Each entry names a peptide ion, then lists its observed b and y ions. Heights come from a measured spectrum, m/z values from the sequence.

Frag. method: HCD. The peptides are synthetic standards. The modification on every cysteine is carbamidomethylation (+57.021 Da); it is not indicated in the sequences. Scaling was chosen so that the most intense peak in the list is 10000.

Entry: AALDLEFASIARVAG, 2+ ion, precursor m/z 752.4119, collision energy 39
mass 143.081 | rel 4541 | ion b2 / mass 147.076 | rel 224 | ion y2 / mass 246.145 | rel 415 | ion y3 / mass 256.166 | rel 2439 | ion b3 / mass 371.193 | rel 5176 | ion b4 / mass 402.246 | rel 1617 | ion y4 / mass 473.283 | rel 2937 | ion y5 / mass 484.277 | rel 389 | ion b5 / mass 586.367 | rel 1791 | ion y6 / mass 613.319 | rel 456 | ion b6
mass 673.399 | rel 5552 | ion y7 / mass 744.436 | rel 7349 | ion y8 / mass 891.505 | rel 10000 | ion y9 / mass 1020.547 | rel 7002 | ion y10 / mass 1133.631 | rel 3052 | ion y11 / mass 1248.658 | rel 3403 | ion y12 / mass 1258.679 | rel 276 | ion b12 / mass 1361.742 | rel 402 | ion y13

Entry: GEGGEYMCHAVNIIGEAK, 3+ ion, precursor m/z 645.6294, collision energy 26
mass 147.113 | rel 173 | ion y1 / mass 187.071 | rel 2324 | ion b2 / mass 218.150 | rel 445 | ion y2 / mass 244.093 | rel 634 | ion b3 / mass 301.114 | rel 60 | ion b4 / mass 347.193 | rel 45 | ion y3 / mass 372.716 | rel 51 | ion y7++ / mass 404.214 | rel 535 | ion y4 / mass 430.157 | rel 68 | ion b5 / mass 517.298 | rel 508 | ion y5
mass 526.298 | rel 250 | ion y10++ / mass 606.314 | rel 596 | ion y11++ / mass 630.382 | rel 97 | ion y6 / mass 671.834 | rel 963 | ion y12++ / mass 744.425 | rel 546 | ion y7 / mass 753.366 | rel 2396 | ion y13++ / mass 817.887 | rel 608 | ion y14++ / mass 843.493 | rel 303 | ion y8 / mass 846.398 | rel 1733 | ion y15++ / mass 874.908 | rel 10000 | ion y16++
mass 914.531 | rel 350 | ion y9 / mass 1051.589 | rel 204 | ion y10

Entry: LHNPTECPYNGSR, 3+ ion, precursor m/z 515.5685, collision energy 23
mass 175.119 | rel 312 | ion y1 / mass 251.150 | rel 1299 | ion b2 / mass 319.172 | rel 693 | ion y3 / mass 346.672 | rel 819 | ion b6++ / mass 347.169 | rel 7744 | ion y6++ / mass 365.193 | rel 721 | ion b3 / mass 426.687 | rel 1873 | ion b7++ / mass 427.185 | rel 3484 | ion y7++ / mass 433.215 | rel 2534 | ion y4 / mass 475.213 | rel 469 | ion b8++
mass 563.294 | rel 575 | ion b5 / mass 596.279 | rel 1151 | ion y5 / mass 642.277 | rel 389 | ion b11++ / mass 647.778 | rel 366 | ion y11++ / mass 692.336 | rel 3076 | ion b6 / mass 693.331 | rel 10000 | ion y6 / mass 716.307 | rel 595 | ion y12++ / mass 852.367 | rel 3669 | ion b7 / mass 853.362 | rel 2070 | ion y7

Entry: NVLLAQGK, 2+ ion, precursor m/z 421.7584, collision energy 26
mass 147.113 | rel 57 | ion y1 / mass 204.134 | rel 601 | ion y2 / mass 214.119 | rel 2871 | ion b2 / mass 258.661 | rel 37 | ion y5++ / mass 315.203 | rel 119 | ion y6++ / mass 327.203 | rel 1019 | ion b3 / mass 332.193 | rel 839 | ion y3 / mass 403.230 | rel 2524 | ion y4 / mass 440.287 | rel 37 | ion b4 / mass 516.314 | rel 3594 | ion y5
mass 629.398 | rel 10000 | ion y6 / mass 728.466 | rel 198 | ion y7